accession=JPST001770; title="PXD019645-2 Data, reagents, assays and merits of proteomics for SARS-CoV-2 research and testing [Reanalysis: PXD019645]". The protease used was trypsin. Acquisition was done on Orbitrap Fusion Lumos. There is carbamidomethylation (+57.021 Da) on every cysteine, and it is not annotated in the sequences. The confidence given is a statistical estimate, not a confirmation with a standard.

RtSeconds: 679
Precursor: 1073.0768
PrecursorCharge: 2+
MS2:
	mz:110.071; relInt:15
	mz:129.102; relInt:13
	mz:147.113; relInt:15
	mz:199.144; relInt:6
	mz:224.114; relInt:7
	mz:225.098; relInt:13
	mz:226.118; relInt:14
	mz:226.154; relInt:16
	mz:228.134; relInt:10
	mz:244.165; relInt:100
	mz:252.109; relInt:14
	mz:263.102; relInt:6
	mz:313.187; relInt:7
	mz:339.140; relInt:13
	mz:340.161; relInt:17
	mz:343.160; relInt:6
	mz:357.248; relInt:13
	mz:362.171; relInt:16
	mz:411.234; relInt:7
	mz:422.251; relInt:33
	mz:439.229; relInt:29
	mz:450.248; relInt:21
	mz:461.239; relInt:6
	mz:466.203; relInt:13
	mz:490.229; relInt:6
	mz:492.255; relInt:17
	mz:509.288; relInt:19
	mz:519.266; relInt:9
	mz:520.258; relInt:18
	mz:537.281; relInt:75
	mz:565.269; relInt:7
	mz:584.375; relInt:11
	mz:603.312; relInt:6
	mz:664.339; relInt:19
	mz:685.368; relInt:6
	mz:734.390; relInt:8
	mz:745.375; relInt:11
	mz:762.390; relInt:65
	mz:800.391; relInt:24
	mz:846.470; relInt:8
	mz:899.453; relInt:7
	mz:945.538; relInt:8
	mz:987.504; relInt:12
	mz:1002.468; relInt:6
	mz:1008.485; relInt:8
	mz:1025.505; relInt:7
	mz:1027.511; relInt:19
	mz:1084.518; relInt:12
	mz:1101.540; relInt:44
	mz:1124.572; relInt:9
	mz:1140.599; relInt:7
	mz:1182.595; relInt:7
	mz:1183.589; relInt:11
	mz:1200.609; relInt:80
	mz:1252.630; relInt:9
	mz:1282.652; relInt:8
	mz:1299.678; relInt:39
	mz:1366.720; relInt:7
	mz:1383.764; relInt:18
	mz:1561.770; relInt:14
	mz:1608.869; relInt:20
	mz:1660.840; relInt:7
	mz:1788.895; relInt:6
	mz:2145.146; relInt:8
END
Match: VVNHSPQPQNVVFDVQIPK
Posterior probability: 0.99
Modifications: none; Chemical formula: C97H153N27O28; Theoretical neutral mass: 2144.1378 Da
Peak labels:
* 244.17 = y2
* 1200.61 = b11
* 537.28 = b5
* 762.39 = b7
* 1101.54 = b10
* 1299.68 = b12
* 422.25 = a4
* 439.23 = PQNV internal
* 450.25 = b4
* 1608.87 = y14
* 664.34 = PQPQNV internal
* 1383.76 = y12
* 340.16 = PQN internal
* 226.15 = y2-H2O
* 362.17 = VFD internal
* 147.11 = y1
* 110.07 = immonium H
* 1561.77 = b14
* 226.12 = PQ internal
* 252.11 = NH internal
* 129.10 = y1-H2O
* 225.10 = HS internal
* 339.14 = NHS internal
* 357.25 = y3
* 1084.52 = b10-NH3
* 987.50 = b9
* 1183.59 = b11-NH3
* 584.38 = y5
* 228.13 = VQ internal
* 519.27 = b5-H2O
* 846.47 = y7
* 734.39 = a7
* 1282.65 = b12-NH3
* 2145.15 = p
* 945.54 = y8
* 313.19 = b3
* 224.11 = NH-CO internal
* 1182.60 = b11-H2O
* 1660.84 = b15
* 565.27 = PQPQN internal
* 343.16 = DVQ internal
* 685.37 = PQNVVF internal
* 490.23 = FDVQ internal
* 1788.90 = b16
* 263.10 = FD internal
* 461.24 = VVFD internal
* 199.14 = b2